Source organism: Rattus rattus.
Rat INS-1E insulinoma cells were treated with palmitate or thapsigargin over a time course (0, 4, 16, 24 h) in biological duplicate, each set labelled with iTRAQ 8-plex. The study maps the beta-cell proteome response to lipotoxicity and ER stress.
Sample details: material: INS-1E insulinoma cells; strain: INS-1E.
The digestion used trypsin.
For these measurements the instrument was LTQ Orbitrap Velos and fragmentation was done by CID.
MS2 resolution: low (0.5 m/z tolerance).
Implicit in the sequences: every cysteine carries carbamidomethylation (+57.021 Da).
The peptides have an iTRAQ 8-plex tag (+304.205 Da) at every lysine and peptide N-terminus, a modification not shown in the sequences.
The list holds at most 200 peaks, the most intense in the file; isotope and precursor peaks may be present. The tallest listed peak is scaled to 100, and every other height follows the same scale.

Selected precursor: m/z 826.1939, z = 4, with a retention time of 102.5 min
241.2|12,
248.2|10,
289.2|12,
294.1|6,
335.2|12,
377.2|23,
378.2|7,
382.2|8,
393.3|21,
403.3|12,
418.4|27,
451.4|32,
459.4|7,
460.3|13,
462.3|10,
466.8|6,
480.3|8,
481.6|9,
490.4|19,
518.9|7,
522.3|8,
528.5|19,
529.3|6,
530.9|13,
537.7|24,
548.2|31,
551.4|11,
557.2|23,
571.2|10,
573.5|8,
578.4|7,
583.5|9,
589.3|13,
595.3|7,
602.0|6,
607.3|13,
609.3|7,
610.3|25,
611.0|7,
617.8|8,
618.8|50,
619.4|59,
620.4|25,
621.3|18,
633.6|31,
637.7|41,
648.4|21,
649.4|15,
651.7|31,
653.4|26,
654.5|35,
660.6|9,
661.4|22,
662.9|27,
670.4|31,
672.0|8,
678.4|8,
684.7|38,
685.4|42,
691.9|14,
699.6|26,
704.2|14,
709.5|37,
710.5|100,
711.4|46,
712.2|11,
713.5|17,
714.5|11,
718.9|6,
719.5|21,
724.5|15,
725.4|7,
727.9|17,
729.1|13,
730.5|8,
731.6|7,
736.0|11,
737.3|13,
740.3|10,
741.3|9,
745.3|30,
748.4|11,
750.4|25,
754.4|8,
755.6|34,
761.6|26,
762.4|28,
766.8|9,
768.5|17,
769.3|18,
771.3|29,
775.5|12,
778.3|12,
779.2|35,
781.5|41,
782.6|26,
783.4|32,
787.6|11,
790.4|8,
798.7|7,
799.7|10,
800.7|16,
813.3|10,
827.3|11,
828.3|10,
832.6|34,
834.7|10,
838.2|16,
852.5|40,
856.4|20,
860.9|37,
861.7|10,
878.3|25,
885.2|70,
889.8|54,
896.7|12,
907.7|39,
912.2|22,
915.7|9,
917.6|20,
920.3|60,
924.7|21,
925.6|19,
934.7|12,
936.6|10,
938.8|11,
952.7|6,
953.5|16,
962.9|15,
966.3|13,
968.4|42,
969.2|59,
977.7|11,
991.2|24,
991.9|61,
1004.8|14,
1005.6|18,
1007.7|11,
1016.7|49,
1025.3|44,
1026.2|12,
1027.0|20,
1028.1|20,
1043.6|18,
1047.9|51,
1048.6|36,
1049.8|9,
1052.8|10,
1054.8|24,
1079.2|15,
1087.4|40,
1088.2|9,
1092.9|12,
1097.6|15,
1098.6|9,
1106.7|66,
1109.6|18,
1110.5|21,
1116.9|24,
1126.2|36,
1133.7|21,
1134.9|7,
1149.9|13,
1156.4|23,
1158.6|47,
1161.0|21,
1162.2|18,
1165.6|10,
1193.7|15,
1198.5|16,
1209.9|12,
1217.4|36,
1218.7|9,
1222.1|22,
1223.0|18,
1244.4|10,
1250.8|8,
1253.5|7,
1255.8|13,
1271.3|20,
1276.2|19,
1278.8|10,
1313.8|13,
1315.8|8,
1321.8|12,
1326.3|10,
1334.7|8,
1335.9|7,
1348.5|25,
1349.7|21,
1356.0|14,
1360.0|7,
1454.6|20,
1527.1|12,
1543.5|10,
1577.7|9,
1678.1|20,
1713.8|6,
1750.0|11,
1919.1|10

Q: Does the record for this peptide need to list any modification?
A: No, none to report.

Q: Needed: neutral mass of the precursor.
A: Multiplying (m/z − 1.00728) by 4 gives a neutral mass of 3300.746 Da.

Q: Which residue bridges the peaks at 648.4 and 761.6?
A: With a residue mass of 113.1, leucine or isoleucine (L/I) matches the gap of 113.2.

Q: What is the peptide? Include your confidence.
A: GQSALVGSSYISALEVGGLVGSIAAGYLSDR - 0.99

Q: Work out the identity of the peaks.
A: 377.2 -> y3; 653.4 -> y5; 710.5 -> y6; 781.5 -> y7; 852.5 -> y8; 1052.8 -> y10; 1109.6 -> y11; 1321.8 -> y13; 832.6 -> y17++; 924.7 -> y19++; 968.4 -> y20++; 1149.9 -> y23++; 1271.3 -> y26++; 648.4 -> b4; 761.6 -> b5; 917.6 -> b7; 459.4 -> b7++; 962.9 -> b17++; 991.2 -> b18++; 1047.9 -> b19++; 490.4 -> y4 or b2; 378.2 -> y3 iso1; 711.4 -> y6 iso1; 782.6 -> y7 iso1

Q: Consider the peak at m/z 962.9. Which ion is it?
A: The ion b17++ gives the peak at m/z 962.9; it corresponds to the first 17 residues (GQSALVGSSYISALEVG), charge 2+.

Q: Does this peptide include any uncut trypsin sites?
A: No, none.

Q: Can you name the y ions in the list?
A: y3, y5, y6, y7, y8, y10, y11, y13, y17, y19, y20, y23 and y26.